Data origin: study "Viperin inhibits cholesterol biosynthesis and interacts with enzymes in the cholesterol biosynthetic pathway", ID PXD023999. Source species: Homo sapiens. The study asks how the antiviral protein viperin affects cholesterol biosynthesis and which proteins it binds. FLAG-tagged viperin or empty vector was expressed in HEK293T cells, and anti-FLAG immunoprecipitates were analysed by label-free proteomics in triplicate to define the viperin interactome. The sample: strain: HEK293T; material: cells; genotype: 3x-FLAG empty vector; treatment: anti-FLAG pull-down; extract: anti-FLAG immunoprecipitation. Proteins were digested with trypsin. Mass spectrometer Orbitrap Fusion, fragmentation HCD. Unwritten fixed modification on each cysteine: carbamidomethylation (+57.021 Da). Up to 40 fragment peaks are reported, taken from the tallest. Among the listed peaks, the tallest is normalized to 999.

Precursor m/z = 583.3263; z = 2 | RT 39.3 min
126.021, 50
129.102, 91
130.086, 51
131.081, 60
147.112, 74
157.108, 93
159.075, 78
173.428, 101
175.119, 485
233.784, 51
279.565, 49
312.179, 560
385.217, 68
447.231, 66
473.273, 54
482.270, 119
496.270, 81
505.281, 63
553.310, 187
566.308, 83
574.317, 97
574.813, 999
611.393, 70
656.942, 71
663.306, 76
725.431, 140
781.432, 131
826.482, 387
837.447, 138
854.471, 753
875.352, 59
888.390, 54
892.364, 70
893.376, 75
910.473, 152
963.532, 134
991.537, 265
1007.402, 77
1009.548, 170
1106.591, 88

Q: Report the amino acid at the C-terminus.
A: R, that is, arginine.

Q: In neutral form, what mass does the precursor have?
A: 1164.638 Da. Working: subtract the proton mass 1.00728 from the m/z, then multiply by 2.

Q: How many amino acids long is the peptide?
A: It contains 9 residues.

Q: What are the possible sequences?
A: RVEILNEHR
How sure: very high

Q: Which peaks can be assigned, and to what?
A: precursor-NH3++ 574.813, b7 854.471, y2 312.179, y1 175.119, a7 826.482, b8 991.537, y8 1009.548, y7 910.473, b6 725.431, b7-NH3 837.447, y6 781.432, precursor-H2O++ 574.317, y1-H2O 157.108, b8++ 496.270, b5 611.393, b3 385.217, y7-NH3++ 447.231, y8++ 505.281

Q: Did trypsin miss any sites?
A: After R1; 1 in total.

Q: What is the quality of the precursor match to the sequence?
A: The deviation from the calculated m/z of 583.3255 is +1.5 ppm.

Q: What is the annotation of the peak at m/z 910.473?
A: m/z 910.473: y7, the last 7 residues (EILNEHR), charge 1+.

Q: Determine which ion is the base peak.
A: The m/z 574.813 peak is precursor-NH3++, meaning the whole peptide after loss of ammonia.